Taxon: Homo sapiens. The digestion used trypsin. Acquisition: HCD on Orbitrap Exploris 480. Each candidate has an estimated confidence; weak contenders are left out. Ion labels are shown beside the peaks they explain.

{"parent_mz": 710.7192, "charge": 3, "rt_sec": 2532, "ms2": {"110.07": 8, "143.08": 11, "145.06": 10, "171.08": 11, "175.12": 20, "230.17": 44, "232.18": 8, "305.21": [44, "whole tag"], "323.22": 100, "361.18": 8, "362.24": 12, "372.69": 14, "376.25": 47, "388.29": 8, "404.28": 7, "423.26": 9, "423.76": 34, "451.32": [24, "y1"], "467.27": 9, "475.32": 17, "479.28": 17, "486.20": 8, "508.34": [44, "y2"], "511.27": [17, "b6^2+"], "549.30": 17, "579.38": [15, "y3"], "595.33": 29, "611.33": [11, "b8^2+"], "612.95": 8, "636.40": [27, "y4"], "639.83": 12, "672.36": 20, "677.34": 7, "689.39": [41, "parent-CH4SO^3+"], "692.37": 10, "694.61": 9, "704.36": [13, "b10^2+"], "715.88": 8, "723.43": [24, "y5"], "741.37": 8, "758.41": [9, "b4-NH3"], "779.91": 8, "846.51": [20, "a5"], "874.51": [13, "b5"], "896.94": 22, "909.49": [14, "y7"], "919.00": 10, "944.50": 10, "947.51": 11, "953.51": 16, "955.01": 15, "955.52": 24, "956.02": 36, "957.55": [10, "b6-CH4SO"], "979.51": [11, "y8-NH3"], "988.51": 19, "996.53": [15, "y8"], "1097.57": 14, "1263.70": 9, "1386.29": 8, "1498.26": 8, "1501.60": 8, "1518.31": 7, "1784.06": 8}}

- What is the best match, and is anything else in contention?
  - [+304.2071]-RDQAVM[+15.9949]ISGESGAGK[+304.2071] (0.99)

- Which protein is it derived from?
  Unconventional myosin-Ic (MYO1C, O00159), residues 132 to 146.

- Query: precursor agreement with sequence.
  Computed m/z 710.7205, giving -1.8 ppm error.

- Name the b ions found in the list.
  b5, b6, b8 and b10.

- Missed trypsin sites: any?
  Missed cleavages: 1; C-terminal to R1.